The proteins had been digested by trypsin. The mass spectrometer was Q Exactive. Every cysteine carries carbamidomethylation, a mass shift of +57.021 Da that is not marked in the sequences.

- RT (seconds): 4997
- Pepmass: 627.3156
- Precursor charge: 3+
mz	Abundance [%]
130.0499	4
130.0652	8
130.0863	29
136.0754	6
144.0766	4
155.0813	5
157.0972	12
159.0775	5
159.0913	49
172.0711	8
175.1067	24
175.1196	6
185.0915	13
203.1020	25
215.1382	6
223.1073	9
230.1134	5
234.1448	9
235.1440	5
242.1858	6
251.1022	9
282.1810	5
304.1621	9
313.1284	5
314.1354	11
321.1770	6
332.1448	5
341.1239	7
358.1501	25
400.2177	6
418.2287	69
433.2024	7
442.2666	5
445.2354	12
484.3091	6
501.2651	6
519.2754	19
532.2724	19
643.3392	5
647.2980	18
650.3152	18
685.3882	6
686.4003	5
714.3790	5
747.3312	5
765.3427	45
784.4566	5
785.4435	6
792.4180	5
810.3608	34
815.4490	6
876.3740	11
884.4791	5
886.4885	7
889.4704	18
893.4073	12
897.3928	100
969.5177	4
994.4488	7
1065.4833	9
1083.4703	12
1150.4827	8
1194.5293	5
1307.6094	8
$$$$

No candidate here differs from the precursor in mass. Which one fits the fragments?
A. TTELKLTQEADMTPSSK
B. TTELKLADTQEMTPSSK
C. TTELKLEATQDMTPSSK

Choose C, TTELKLEATQDMTPSSK.

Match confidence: confident
Assigned peaks: {"130.09": "y1-17", "175.11": "a2", "185.09": "b2-18", "203.10": "b2", "230.11": "int. TQ", "234.14": "y2", "242.19": "int. LK", "314.14": "b3-18", "321.18": "y3", "332.14": "b3", "400.22": "y4-18", "418.23": "y4", "442.27": "int. KLEA", "484.31": "int. ELKL", "501.27": "y5-18", "519.28": "y5", "650.32": "y6", "686.40": "b6", "747.33": "y7-18", "765.34": "y7", "815.45": "b7", "876.37": "y8-17", "886.49": "b8", "893.41": "y8", "969.52": "b9-18", "994.45": "y9", "1065.48": "y10", "1194.53": "y11", "1307.61": "y12"}